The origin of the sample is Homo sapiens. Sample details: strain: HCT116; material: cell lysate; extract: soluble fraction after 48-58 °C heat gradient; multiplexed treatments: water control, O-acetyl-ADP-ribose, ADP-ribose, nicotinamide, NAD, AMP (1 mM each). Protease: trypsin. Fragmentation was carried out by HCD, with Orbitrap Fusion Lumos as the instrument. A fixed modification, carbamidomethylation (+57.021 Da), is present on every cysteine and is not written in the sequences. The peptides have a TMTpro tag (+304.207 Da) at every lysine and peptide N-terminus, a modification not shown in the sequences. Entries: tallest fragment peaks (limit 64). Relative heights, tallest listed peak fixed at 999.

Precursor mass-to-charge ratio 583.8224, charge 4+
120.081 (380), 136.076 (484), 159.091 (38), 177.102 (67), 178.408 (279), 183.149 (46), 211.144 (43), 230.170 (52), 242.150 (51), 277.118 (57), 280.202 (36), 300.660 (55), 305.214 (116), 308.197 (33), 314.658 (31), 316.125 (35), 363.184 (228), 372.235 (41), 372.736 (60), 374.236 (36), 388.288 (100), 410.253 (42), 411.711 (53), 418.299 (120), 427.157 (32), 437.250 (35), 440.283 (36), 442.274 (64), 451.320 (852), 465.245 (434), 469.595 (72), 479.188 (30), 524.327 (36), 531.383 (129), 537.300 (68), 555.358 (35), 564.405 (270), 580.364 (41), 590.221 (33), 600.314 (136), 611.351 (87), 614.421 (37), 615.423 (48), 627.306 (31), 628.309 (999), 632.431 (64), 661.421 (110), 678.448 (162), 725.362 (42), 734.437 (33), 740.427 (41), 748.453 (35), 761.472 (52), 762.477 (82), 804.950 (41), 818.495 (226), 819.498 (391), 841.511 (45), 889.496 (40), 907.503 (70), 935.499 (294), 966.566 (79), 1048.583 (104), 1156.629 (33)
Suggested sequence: CYPPIIQSGGNYNLK (confident)
PTMs: only the fixed ones | Theoretical neutral mass: 2331.2542 Da | Precursor error: +2.7 ppm | Bonds covered: 10 of 14 | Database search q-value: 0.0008 | From protein: FACT complex subunit SPT16 (SUPT16H, Q9Y5B9) | Observed mass: 2331.260 Da | Order taken from the database: P4-I5, S8-N11
Peak assignments:
120.081 380 ?
136.076 484 immonium Y
159.091 38 ?
177.102 67 ?
178.408 279 ?
183.149 46 internal PI-CO
211.144 43 internal PI
230.170 52 ?
242.150 51 internal IQ
277.118 57 ?
280.202 36 ?
300.660 55 ?
305.214 116 intact tag
308.197 33 internal PPI
314.658 31 ?
316.125 35 internal SGGN
363.184 228 ?
372.235 41 ?
372.736 60 ?
374.236 36 ?
388.288 100 ?
410.253 42 ?
411.711 53 ?
418.299 120 ?
427.157 32 ?
437.250 35 a1
440.283 36 ?
442.274 64 ?
451.320 852 y1
465.245 434 b1
469.595 72 ?
479.188 30 ?
524.327 36 ?
531.383 129 ?
537.300 68 ?
555.358 35 ?
564.405 270 y2
580.364 41 ?
590.221 33 ?
600.314 136 a2
611.351 87 ?
614.421 37 ?
615.423 48 ?
627.306 31 ?
628.309 999 b2
632.431 64 ?
661.421 110 y3-NH3
678.448 162 y3
725.362 42 b3
734.437 33 ?
740.427 41 ?
748.453 35 ?
761.472 52 ?
762.477 82 ?
804.950 41 ?
818.495 226 ?
819.498 391 ?
841.511 45 y4
889.496 40 ?
907.503 70 a5
935.499 294 b5
966.566 79 ?
1048.583 104 b6
1156.629 33 y8